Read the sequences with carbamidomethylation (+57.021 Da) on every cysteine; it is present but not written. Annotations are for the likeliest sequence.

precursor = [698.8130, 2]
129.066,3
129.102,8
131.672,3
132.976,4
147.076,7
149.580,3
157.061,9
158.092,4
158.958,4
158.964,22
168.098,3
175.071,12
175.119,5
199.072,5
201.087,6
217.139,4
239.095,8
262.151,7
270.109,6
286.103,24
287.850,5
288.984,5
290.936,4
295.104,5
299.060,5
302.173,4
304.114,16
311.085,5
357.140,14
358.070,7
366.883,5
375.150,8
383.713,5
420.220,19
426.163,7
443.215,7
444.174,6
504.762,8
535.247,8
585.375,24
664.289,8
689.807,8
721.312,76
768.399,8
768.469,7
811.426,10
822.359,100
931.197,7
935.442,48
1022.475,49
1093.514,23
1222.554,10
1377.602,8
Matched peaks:
175.119,y1
262.151,y2
420.220,y4
535.247,y5
664.289,y6
721.312,y7
822.359,y8
935.442,y9
1022.475,y10
1093.514,y11
1222.554,y12
175.071,b2
304.114,b3
375.150,b4
158.092,y1-17
157.061,b2-18
286.103,b3-18
357.140,b4-18
444.174,b5-18
147.076,a2
689.807,parent-18^2
201.087,internal-EA
302.173,internal-SLT
Interpretation: SSEASLTGEDASSR
Conf.: 99%
Modified residues: none
Formula: C53H89N17O27
Theoretical neutral mass: 1395.6114 Da
Explained intensity: 70%
Observed mass: 1395.611 Da
Order taken from the database: A11-S12

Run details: The proteins were cleaved with trypsin. Acquisition was done on Q Exactive HF.